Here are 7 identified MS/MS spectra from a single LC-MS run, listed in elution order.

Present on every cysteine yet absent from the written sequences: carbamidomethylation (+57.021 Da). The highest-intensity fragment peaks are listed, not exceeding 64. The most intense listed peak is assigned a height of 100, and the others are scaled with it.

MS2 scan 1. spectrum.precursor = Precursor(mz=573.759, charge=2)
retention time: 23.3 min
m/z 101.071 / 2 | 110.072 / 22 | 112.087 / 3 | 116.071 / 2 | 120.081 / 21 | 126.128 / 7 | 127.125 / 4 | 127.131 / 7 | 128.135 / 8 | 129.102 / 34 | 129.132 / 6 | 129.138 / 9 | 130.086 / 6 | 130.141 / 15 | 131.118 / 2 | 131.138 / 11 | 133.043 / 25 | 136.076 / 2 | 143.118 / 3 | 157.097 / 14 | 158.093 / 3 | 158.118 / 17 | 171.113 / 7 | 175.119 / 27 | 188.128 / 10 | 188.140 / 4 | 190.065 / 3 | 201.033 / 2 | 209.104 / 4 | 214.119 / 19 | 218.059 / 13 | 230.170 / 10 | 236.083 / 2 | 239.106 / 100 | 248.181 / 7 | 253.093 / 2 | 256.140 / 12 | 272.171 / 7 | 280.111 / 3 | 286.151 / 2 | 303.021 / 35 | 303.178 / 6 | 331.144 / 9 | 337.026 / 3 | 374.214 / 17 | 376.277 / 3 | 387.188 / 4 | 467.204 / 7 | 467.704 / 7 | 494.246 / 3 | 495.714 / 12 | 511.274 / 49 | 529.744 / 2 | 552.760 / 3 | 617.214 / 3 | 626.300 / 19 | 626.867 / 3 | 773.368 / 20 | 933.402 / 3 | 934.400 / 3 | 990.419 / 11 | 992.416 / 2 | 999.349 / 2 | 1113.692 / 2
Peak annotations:
511.274,y4
129.102,a1
175.119,y1
133.043,immonium C(cam)
110.072,immonium H
120.081,immonium F
773.368,y6
626.300,y5
214.119,b2
374.214,y3
157.097,b1
218.059,internal-GC
495.714,y8^2+
256.140,y4^2+
990.419,y8
467.704,y7^2+ isotope
467.204,y7^2+
303.178,y2
209.104,internal-HA
387.188,y6^2+
494.246,y4-17
934.400,y7 isotope
190.065,internal-GC-28
933.402,y7
112.087,immonium R-17
158.093,y1-17
286.151,y2-17
253.093,internal-DH
101.071,immonium Q
Possible identities:
#1 (+43.01)-LGCFDHAQR (0.99)

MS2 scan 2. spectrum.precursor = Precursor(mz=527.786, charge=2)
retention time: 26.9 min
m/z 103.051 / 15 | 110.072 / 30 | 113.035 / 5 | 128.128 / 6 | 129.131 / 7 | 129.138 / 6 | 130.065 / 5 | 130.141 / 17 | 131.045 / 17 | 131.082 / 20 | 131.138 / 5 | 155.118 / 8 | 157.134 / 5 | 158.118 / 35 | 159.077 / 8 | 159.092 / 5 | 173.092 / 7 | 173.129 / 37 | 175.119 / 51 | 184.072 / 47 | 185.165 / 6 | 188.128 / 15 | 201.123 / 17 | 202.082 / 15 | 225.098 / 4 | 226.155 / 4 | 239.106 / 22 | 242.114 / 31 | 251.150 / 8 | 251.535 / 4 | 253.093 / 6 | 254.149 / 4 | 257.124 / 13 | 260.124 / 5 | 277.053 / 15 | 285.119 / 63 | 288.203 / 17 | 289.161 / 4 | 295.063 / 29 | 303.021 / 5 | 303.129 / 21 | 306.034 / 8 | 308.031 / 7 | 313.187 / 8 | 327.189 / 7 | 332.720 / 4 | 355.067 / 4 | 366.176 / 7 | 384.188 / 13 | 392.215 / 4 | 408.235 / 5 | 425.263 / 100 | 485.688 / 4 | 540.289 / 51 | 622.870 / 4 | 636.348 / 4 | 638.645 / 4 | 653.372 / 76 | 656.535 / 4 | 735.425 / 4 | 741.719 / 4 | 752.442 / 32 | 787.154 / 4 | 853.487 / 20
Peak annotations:
425.263,y3
653.372,y5
285.119,b3-18
175.119,y1
540.289,y4
184.072,b2-18
173.129,internal-TV-28
752.442,y6
110.072,immonium H
303.129,b3
853.487,y7
131.045,b1
288.203,y2
201.123,internal-TV
103.051,a1
202.082,b2
384.188,b7^2+
251.150,internal-HL
366.176,internal-IDH
327.189,y5^2+
173.092,internal-AT
253.093,internal-DH
408.235,y3-17
225.098,internal-DH-28
636.348,y5-17
Possible identities:
#1 (+43.01)-SATVIDHLR (0.99)

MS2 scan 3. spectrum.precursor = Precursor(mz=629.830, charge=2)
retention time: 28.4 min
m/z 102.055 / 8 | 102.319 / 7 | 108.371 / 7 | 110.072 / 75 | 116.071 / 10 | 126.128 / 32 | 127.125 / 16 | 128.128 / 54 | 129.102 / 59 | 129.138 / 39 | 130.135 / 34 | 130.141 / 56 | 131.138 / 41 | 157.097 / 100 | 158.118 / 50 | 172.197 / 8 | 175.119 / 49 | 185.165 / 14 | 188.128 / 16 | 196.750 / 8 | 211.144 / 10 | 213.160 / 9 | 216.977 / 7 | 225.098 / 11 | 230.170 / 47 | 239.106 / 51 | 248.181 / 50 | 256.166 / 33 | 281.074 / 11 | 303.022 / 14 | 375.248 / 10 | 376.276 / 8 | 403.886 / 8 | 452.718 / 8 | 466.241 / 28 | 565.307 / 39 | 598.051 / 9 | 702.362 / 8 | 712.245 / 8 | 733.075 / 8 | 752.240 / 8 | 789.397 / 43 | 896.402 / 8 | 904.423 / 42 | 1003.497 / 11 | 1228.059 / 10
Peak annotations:
157.097,b1
110.072,immonium H
129.102,a1
175.119,y1
789.397,y6
904.423,y7
565.307,y4
256.166,b2
466.241,y3
1003.497,y8
225.098,internal-SH
452.718,y7^2+
702.362,y5
Possible identities:
#1 (+43.01)-LVVDSHVQYR (0.99)

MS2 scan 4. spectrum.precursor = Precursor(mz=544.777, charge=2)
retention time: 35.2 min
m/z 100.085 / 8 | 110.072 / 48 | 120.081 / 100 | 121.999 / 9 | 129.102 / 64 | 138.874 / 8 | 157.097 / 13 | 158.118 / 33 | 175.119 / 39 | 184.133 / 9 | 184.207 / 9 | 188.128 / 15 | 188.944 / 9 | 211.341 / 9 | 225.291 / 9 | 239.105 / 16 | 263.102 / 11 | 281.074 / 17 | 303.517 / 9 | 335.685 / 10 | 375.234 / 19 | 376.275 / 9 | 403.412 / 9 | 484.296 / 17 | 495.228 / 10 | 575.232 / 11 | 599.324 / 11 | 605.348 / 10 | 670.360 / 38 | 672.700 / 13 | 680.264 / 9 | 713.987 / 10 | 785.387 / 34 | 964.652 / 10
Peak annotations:
120.081,immonium F
129.102,a1
110.072,immonium H
175.119,y1
670.360,y6
785.387,y7
375.234,y3
157.097,b1
599.324,y5
263.102,internal-FD
335.685,y6^2+
Possible identities:
#1 (+43.01)-LFDASHSLR (0.99)

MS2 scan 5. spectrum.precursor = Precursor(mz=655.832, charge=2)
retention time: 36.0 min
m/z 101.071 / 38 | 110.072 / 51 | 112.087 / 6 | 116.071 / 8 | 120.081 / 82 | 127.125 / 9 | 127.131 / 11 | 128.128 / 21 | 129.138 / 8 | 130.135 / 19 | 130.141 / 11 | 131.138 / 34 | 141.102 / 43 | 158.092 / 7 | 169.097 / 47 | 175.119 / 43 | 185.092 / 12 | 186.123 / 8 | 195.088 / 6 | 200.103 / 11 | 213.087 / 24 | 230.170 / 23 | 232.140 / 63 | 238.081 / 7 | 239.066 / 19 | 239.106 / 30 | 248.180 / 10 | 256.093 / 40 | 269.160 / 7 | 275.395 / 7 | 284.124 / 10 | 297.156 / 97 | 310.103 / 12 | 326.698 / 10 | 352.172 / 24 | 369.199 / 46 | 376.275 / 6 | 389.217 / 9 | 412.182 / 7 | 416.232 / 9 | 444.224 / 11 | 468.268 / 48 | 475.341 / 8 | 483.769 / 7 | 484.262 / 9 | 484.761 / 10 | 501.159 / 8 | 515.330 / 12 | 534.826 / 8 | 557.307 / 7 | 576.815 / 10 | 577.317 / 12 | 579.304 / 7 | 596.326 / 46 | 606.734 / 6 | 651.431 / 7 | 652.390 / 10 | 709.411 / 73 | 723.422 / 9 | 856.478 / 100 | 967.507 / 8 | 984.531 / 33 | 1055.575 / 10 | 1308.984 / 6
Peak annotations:
856.478,y7
297.156,internal-PAQ
120.081,immonium F
709.411,y6
232.140,y2
110.072,immonium H
468.268,y4
169.097,internal-PA
596.326,y5
369.199,y3
141.102,internal-PA-28
175.119,y1
256.093,b2
101.071,immonium Q
984.531,y8
352.172,y3-17
577.317,y10^2+ isotope
200.103,internal-AQ
444.224,internal-PAQF
484.761,y8-17^2+ isotope
576.815,y10^2+
1055.575,y9
389.217,internal-QFL
484.262,y8-17^2+
967.507,y8-17
557.307,internal-PAQFL
238.081,b2-18
579.304,y5-17
158.092,y1-17
195.088,internal-HG
112.087,immonium R-17
Possible identities:
#1 (+43.01)-DPAQFLQVHGR (0.99)

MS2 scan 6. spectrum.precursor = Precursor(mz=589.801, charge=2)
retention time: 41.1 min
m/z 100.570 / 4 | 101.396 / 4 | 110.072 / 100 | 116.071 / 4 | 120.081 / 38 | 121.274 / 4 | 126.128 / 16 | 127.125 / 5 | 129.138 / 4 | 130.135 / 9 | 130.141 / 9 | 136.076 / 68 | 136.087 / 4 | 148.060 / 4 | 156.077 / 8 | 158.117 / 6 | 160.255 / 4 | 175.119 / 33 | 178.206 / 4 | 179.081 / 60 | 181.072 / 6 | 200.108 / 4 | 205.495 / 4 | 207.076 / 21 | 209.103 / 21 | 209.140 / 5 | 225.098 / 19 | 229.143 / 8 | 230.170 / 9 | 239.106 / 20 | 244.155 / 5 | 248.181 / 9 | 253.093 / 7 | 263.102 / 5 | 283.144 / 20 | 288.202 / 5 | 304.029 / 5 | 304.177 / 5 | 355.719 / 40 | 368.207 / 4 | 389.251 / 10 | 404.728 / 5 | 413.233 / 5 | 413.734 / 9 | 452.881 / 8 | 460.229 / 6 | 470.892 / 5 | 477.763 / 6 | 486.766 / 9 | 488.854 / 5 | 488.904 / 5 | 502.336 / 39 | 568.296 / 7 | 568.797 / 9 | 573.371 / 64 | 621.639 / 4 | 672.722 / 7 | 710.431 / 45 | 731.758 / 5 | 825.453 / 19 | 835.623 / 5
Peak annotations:
110.072,immonium H
136.076,immonium Y
573.371,y5
179.081,a1
710.431,y6
355.719,y6^2+
502.336,y4
120.081,immonium F
175.119,y1
209.103,internal-HA
207.076,b1
225.098,internal-DH-28
825.453,y7
389.251,y3
486.766,y8^2+
253.093,internal-DH
477.763,y8-18^2+
288.202,y2
413.233,y7^2+
263.102,internal-FD
Possible identities:
#1 (+43.01)-YFDHALTLR (0.99)

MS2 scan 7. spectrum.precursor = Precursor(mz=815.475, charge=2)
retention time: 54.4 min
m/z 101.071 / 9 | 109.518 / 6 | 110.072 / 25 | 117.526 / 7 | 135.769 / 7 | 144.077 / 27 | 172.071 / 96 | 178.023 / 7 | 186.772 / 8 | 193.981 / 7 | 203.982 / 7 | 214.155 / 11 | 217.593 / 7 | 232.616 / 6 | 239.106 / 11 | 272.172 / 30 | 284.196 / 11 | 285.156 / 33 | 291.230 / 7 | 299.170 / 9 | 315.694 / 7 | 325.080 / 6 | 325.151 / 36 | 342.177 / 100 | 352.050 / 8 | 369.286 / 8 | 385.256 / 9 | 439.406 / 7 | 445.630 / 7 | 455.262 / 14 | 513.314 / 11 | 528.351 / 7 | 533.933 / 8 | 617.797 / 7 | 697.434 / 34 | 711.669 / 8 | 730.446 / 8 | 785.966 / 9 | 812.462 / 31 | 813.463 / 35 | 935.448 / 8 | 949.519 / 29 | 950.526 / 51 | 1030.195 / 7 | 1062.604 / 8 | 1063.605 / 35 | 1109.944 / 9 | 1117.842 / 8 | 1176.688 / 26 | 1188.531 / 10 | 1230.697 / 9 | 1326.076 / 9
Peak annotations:
342.177,b3
172.071,b1
325.151,b3-17
697.434,y6
285.156,b2
812.462,y7
272.172,y2
949.519,y8
144.077,a1
110.072,immonium H
455.262,b4
513.314,y4
284.196,internal-LGL
101.071,immonium Q
385.256,y3
1062.604,y9
Possible identities:
#1 (+43.01)-QLGLLLHDAIQIPR (0.99)

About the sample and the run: Taxonomy: Homo sapiens. Human lung cancer cell line U1810 was transfected with a miR-372-3p mimic (AAGUGC seed motif) or a control siRNA, in biological triplicate. Proteome changes were measured by TMT-10plex labelling with HiRIEF fractionation to find targets of AAGUGC-microRNAs. Conditions of this sample: strain: U1810; material: lung cancer cell line cells; time: 32 h after transfection; method: TMT-10plex, HiRIEF, Q Exactive. Protease: trypsin. The data were collected using HCD fragmentation.